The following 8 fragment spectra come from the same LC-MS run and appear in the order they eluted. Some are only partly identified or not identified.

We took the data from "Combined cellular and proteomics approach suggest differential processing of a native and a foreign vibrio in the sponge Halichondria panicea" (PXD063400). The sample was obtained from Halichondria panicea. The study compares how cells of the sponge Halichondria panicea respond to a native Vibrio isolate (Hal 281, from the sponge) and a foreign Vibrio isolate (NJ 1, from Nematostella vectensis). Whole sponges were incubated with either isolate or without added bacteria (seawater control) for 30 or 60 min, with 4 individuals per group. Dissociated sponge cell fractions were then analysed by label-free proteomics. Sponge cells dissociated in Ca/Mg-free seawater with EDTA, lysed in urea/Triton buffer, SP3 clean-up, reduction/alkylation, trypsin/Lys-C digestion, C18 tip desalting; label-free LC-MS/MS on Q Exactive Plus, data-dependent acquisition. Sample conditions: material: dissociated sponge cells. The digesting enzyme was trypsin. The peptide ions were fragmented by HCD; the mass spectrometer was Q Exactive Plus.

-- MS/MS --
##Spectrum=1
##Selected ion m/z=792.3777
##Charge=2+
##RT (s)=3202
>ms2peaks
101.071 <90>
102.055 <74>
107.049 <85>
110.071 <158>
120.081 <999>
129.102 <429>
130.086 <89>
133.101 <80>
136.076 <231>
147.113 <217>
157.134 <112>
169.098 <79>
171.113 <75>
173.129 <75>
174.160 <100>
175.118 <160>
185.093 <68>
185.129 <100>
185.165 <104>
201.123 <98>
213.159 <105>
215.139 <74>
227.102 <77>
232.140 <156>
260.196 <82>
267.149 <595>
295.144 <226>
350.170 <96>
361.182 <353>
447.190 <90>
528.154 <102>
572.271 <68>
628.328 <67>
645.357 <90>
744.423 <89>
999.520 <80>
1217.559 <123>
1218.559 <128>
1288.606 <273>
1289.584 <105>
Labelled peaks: Imm-Q 101.071 | Imm-E 102.055 | Imm-F 120.081 | y1-H2O 129.102 | y1-NH3 130.086 | y1 147.113 | y2 260.196 | a2 267.149 | b2 295.144 | y5-NH3 628.328 | y5 645.357 | y6 744.423 | y10 1217.559 | y10 isotope 1218.559 | y11 1288.606
Interpretation: FFADENDVQQELK selected as M+1
How sure: 99%
Not ruled out: none in contention
Modified residues: none | Share of listed intensity explained: 56% | Order not fixed by the main ion series: D4-D7, Q9-E11

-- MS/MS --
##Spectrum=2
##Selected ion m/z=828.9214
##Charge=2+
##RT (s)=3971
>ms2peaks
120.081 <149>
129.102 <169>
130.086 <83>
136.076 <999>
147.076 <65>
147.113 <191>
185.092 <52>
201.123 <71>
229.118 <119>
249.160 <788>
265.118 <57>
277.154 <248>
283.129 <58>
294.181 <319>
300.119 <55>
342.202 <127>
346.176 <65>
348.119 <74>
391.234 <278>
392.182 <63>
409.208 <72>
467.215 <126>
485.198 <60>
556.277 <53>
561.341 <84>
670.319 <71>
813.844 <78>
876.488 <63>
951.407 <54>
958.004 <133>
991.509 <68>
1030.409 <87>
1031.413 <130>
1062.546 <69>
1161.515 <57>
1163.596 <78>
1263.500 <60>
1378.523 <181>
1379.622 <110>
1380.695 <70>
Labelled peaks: Imm-F 120.081 | y1-H2O 129.102 | y1-NH3 130.086 | Imm-Y 136.076 | y1 147.113 | int. LS 201.123 | int. LD 229.118 | a2 249.160 | b2 277.154 | y2 294.181 | b3-H2O 346.176 | y3 391.234 | y5 561.341 | y8 876.488 | y9 991.509 | y10 1062.546 | y11 1163.596
Interpretation: YLSETADSLDGLPFK selected as M+1
How sure: 99%
Not ruled out: none in contention
Modified residues: none | Share of listed intensity explained: 67% | Order not fixed by the main ion series: Y1-L2, S3-E4, S8-D10, G11-L12

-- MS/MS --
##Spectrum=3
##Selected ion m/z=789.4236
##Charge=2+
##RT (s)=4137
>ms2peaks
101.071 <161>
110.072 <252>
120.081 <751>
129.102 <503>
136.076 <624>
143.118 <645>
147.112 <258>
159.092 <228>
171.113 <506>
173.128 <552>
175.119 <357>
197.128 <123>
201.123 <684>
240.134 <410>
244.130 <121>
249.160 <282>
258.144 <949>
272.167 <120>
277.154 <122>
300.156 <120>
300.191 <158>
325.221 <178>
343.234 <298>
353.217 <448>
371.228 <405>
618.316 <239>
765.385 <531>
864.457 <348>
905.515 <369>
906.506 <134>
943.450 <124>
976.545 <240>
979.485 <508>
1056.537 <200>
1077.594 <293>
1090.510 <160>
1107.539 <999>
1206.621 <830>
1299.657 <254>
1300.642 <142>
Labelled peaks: Imm-Q 101.071 | Imm-F 120.081 | a2 143.118 | b2 171.113 | int. SL-CO 173.128 | y1 175.119 | int. SL 201.123 | b3-H2O 240.134 | int. TAA 244.130 | b3 258.144 | int. VSL 300.191 | a4 343.234 | b4-H2O 353.217 | b4 371.228 | y6 618.316 | y7 765.385 | y8 864.457 | y9 979.485 | y10-NH3 1090.510 | y10 1107.539 | y11 1206.621
Interpretation: AVSLVQDVFTAAAER selected as M+1
How sure: 99%
Not ruled out: none in contention
Modified residues: none | Share of listed intensity explained: 69% | Order not fixed by the main ion series: A1-V2, T10-E14

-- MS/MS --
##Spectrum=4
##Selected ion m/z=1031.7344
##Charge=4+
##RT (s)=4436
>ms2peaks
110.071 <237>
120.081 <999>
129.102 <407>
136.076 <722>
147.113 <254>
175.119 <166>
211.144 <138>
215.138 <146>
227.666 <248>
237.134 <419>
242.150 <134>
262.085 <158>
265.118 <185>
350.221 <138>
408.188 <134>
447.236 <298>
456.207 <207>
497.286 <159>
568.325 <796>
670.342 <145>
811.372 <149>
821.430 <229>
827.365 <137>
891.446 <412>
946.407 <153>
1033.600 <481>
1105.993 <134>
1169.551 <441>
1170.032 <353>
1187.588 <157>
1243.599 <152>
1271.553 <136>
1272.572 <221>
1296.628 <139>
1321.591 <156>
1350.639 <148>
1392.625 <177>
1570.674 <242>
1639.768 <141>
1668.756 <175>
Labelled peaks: Imm-H 110.071 | Imm-F 120.081 | y1-H2O 129.102 | Imm-Y 136.076 | y1 147.113 | int. TI 215.138 | b2 237.134 | b3 350.221 | y3 447.236 | int. PGVSD 456.207 | b4 497.286 | b5 568.325 | b16-NH3++ 811.372 | b8-H2O 821.430 | y21++ 1169.551 | b11 1187.588 | y11 1321.591 | b12 1350.639 | y12 1392.625 | y14 1668.756
Interpretation: HVLFAPSSFNSYGSSGFPGVSDTIFEATQSGKEEDWNK selected as M+1
How sure: 90%
Not ruled out: none in contention
Modified residues: none | Share of listed intensity explained: 62% | Order not fixed by the main ion series: H1-V2, P6-S11, G13-F17, P18-I24, F25-E26, T28-D35, W36-N37

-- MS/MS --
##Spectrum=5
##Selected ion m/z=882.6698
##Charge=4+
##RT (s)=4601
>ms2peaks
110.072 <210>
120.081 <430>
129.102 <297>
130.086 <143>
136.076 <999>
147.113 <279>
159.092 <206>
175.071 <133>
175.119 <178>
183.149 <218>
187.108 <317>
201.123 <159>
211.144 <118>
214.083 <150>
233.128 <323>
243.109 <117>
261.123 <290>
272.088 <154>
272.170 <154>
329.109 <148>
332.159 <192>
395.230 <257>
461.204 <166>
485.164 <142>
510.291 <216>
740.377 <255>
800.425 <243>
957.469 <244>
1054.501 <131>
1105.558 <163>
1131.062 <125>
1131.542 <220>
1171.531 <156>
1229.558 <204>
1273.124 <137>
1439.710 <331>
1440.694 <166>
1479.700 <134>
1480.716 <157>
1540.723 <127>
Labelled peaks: Imm-H 110.072 | y1-H2O 129.102 | y1-NH3 130.086 | Imm-Y 136.076 | y1 147.113 | a2 175.071 | b3-H2O 272.088 | b4-H2O 329.109 | int. PYA 332.159 | int. PYAE 461.204 | y4 510.291 | y17++ 957.469 | y20++ 1131.062 | y24++ 1273.124
Interpretation: DSSGSSPYAEGGGLYAIGLIHANHGLNMMDYLSK selected as M+2
How sure: 60%
Not ruled out: none in contention

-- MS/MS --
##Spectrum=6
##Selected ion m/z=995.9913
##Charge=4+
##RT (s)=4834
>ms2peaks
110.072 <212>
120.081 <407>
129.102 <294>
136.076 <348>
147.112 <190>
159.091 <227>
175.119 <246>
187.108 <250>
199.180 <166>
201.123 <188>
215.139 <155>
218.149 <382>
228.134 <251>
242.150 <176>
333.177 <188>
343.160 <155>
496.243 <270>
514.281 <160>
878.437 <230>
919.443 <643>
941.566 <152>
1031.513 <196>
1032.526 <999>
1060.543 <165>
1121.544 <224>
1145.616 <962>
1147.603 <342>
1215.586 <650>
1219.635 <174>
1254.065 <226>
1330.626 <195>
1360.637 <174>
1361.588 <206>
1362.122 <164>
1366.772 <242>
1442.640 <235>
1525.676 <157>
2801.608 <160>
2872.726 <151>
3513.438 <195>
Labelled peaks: Imm-H 110.072 | Imm-F 120.081 | y1-H2O 129.102 | Imm-Y 136.076 | y1 147.112 | Imm-W 159.091 | y2-NH3 201.123 | int. TL 215.139 | y2 218.149 | int. IGG 228.134 | int. QL 242.150 | y3 333.177 | int. PSGT 343.160 | y4 496.243 | b9 919.443 | y9 1031.513 | b10 1032.526 | b11 1145.616 | y11 1215.586 | y22++ 1254.065 | y12 1330.626 | y25++ 1360.637
Interpretation: AMSRPFGTALLIGGVDDDGPQLWHLDPSGTYTLYDAK selected as M+3
How sure: 90%
Not ruled out: none in contention
Modified residues: none | Share of listed intensity explained: 67% | Order not fixed by the main ion series: A1-A9, G13-V15, D16-L25, P27-S28, G29-L33

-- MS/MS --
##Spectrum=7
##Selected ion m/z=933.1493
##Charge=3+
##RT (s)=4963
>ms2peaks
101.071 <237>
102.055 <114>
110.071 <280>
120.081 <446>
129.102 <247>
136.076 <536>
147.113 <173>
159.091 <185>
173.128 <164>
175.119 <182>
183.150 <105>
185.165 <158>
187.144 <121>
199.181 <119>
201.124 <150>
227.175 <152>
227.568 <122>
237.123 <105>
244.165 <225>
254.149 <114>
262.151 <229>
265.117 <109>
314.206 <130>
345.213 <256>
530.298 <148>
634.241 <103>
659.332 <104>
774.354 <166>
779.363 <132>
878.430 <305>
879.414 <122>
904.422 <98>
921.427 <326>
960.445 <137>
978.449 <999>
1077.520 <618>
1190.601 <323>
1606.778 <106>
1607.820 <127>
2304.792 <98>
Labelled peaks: Imm-Q 101.071 | Imm-E 102.055 | Imm-F 120.081 | y1-H2O 129.102 | Imm-Y 136.076 | y1 147.113 | int. IS-CO 173.128 | int. LL-CO 199.181 | int. IS 201.124 | int. LL 227.175 | a2 237.123 | y2 244.165 | b2 265.117 | int. ISL 314.206 | y3 345.213 | y5 530.298 | b6-H2O 634.241 | y6 659.332 | y7 774.354 | y8 921.427 | y9-H2O 960.445 | y9 978.449 | y10 1077.520 | y11 1190.601
Interpretation: YTQSN[Deamidated]GARPFGISLLIVGFDEGQTPK selected as M+1
How sure: 65%
Not ruled out: YTQSNGARPFGISLLIVGFDEGQTPK selected as M+2 20%
A deamidated peptide is hard to tell from a heavier isotope of the unmodified one.

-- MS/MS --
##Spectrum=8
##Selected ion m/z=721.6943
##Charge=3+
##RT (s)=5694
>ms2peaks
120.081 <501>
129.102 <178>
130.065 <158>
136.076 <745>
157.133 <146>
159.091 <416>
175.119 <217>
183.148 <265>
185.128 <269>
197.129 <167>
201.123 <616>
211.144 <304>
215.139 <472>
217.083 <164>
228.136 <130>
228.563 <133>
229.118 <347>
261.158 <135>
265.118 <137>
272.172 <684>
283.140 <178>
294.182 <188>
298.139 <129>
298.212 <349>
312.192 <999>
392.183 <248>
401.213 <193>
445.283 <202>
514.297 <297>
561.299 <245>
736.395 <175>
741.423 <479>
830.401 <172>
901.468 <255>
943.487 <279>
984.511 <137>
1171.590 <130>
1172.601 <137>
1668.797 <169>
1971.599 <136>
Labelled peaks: Imm-Y 136.076 | Imm-W 159.091 | y1 175.119 | a2 201.123 | b2 229.118 | y2 272.172 | int. TPL-H2O 294.182 | int. TPL 312.192 | b3 392.183 | y3 401.213 | y4 514.297 | y6 741.423
Interpretation: DLYTPLTMDQGWNLLEPR selected as M+1
How sure: 90%
Not ruled out: none in contention
Modified residues: none | Share of listed intensity explained: 48% | Order not fixed by the main ion series: D1-L2, T4-W12, N13-L14